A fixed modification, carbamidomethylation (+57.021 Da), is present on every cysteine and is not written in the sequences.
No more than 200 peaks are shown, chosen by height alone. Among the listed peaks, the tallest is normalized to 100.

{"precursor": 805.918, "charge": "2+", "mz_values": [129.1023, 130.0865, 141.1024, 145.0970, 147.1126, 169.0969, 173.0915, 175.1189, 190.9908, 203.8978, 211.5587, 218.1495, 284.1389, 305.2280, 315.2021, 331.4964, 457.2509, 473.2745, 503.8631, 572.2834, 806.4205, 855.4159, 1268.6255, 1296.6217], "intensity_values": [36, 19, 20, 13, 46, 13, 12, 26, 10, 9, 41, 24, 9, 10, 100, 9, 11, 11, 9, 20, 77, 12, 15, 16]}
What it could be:
1. TAAGRDPVSPWGTPAK (99%)
Mods: none | Chemical formula: C71H111N21O22 | Theoretical neutral mass: 1609.8213 Da | Protein match: Large ribosomal subunit protein uL2 (rplB, Q0K622) | Residues: 240-255 | Organism: Cupriavidus necator | Measured neutral mass: 1609.821 Da | Residues whose order the peaks leave open: T1-A2, A3-R5, P7-W11, G12-T13
Peak labels: [(315.2021, "y3"), (147.1126, "y1"), (129.1023, "y1-H2O"), (218.1495, "y2"), (141.1024, "int. PA-CO"), (572.2834, "b6"), (130.0865, "y1-NH3"), (1296.6217, "b13"), (169.0969, "int. PA"), (145.0970, "a2"), (173.0915, "b2"), (473.2745, "y5"), (457.2509, "b5"), (284.1389, "int. PW")]

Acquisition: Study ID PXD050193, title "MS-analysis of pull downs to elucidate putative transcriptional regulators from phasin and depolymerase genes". The sample was obtained from Cupriavidus necator H16. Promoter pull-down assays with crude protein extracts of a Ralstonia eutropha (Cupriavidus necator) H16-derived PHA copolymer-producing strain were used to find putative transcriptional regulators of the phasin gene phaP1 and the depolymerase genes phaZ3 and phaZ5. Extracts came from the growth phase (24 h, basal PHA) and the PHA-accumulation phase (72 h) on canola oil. Sample details: strain: Re2058/pCB113 (derived from H16); material: promoter pull-down eluate from crude protein extract; medium: mineral salts medium with canola oil and urea; treatment: promoter DNA pull-down. The digestion used trypsin. Data were collected on Q Exactive HF. Where isotope peaks gave a fragment's charge, it was converted to its singly charged m/z.